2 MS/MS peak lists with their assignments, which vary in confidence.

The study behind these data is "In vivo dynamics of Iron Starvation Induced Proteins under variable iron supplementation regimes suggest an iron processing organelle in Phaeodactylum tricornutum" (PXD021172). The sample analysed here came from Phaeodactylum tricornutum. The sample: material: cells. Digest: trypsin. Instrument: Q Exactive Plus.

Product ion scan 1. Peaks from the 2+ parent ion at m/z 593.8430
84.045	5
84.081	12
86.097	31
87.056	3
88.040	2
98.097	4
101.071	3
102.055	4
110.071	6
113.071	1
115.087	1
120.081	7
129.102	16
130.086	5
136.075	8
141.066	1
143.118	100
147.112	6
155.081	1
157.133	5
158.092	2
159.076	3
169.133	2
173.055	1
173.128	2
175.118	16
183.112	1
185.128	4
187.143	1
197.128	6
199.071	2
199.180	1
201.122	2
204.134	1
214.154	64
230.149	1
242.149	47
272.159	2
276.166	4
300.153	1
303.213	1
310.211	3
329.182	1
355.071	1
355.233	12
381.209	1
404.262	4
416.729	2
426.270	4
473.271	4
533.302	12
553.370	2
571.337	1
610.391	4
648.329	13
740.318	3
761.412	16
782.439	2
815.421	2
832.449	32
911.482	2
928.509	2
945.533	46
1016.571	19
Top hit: (cam)-LALAIDETKR
How sure: 80%
Interpreted peaks: y1 175.118, y2 303.213, y3 404.262, y4 533.302, y5 648.329, y6 761.412, y6^2 381.209, y7 832.449, y7^2 416.729, y8 945.533, y8^2 473.271, y9 1016.571, b2 242.149, b3 355.233, b4 426.270, y1-NH3 158.092, y7-NH3 815.421, y8-NH3 928.509, a1 143.118, a2 214.154, int AL-CO 157.133, int AL 185.128, int TK 230.149, int AID 300.153, imm. E-H2O 84.045, imm. K-NH3 84.081, imm. L/I 86.097, imm. D 88.040, imm. E 102.055

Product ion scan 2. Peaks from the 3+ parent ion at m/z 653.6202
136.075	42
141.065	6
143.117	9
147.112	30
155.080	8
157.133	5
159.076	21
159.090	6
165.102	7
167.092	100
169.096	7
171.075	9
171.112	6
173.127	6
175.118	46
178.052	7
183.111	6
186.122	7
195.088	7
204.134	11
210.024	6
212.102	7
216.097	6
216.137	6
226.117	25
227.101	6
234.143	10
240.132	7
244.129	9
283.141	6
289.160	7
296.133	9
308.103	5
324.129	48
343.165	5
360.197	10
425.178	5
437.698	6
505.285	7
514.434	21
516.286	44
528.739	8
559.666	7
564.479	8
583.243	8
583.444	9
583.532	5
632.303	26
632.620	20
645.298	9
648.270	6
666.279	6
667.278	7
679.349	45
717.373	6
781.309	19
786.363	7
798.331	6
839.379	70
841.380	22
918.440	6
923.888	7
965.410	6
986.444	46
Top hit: (cam)-HETASM(ox)DKFC(cam)YGVANR
How sure: 45%
Close rivals: H(cam)ETASM(ox)DKFC(cam)YGVANR (confidence 35%); HE(cam)TASM(ox)DKFC(cam)YGVANR (confidence 10%)
Interpreted peaks (best match): y1 175.118, y2 289.160, y3 360.197, y5 516.286, y6 679.349, y7 839.379, y8 986.444, b1 195.088, b2 324.129, b3 425.178, b5 583.243, b6-CH4SO 666.279, b7-CH4SO 781.309, a1 167.092, a2 296.133, int AS-H2O 141.065, int VA-CO 143.117, int AS 159.076, int VA 171.112, int DK 244.129, int FC(cam) 308.103, imm. Y 136.075